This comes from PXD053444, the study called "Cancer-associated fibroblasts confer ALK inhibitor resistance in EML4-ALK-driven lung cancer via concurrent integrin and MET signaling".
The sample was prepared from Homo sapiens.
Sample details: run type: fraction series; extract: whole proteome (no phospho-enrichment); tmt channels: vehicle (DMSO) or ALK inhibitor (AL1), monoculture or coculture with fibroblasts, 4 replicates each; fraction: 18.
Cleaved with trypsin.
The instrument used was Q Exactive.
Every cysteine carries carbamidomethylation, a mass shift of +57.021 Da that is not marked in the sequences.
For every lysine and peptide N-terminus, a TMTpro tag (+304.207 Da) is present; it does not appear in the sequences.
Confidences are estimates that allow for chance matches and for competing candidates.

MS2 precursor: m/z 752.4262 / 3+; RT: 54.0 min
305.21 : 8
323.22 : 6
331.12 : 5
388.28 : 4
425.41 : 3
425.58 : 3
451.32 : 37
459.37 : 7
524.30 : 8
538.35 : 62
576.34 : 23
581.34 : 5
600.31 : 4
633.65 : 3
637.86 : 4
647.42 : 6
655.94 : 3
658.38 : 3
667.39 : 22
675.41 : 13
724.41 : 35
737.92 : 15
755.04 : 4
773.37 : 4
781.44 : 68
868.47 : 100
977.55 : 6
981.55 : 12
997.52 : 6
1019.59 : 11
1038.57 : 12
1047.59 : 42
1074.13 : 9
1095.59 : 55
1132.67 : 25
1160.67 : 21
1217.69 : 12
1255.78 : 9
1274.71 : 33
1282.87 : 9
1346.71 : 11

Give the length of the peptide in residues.
17 residues.

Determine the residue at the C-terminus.
Residue: lysine (K).

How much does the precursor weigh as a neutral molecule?
2254.257 Da, i.e. (m/z − 1.00728) × 3.

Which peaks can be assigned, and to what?
305.21 (intact tag) | 331.12 (int SGGE) | 451.32 (y1) | 524.30 (b7(2+)) | 538.35 (y2) | 576.34 (b2) | 637.86 (b10(2+)) | 647.42 (a3) | 658.38 (b3-NH3) | 667.39 (y3) | 675.41 (b3) | 724.41 (y4) | 737.92 (b12(2+)) | 781.44 (y5) | 868.47 (y6) | 981.55 (y7) | 1019.59 (a7) | 1038.57 (y8) | 1047.59 (b7) | 1095.59 (y9) | 1132.67 (a8) | 1160.67 (b8) | 1217.69 (b9) | 1274.71 (b10)

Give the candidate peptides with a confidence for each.
RDVPGFAIGGLSGGESK, probability 99%